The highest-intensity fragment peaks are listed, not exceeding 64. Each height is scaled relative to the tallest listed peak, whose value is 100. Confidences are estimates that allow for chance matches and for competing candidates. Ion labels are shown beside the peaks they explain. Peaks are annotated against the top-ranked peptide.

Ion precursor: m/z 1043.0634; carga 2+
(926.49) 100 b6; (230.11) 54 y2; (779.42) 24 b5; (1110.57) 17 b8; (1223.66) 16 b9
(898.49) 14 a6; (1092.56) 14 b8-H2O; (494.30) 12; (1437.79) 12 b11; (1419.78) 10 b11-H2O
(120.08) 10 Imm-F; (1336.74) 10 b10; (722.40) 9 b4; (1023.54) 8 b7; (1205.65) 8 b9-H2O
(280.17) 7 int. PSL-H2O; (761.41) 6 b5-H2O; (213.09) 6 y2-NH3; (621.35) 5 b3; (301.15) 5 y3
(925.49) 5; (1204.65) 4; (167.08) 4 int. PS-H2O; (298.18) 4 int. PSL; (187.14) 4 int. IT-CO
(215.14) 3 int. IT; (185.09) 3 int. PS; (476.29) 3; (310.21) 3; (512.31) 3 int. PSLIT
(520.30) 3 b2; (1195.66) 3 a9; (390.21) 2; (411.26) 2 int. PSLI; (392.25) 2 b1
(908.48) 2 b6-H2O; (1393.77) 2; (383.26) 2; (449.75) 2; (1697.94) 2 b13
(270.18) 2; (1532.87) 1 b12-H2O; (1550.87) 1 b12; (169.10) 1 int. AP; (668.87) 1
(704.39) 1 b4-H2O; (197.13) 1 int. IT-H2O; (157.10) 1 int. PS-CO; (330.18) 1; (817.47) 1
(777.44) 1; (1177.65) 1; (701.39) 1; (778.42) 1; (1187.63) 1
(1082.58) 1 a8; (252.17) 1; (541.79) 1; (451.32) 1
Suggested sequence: [TMTpro]-SQTTGFPSLITIFSAPN [high]
Error: +0.4 ppm
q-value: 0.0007
Neutral mass: 2084.112 Da
Peptide ends: one end was not made by the enzyme

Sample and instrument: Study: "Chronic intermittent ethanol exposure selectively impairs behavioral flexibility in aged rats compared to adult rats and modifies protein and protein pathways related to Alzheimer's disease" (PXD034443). The sample was prepared from Rattus norvegicus. Sample conditions: material: hippocampus; time: aged (70 weeks old at start); tmt mix: ethanol gavage and water gavage rats; fraction: 19. Cleaved with trypsin. Which instrument? Q Exactive HF.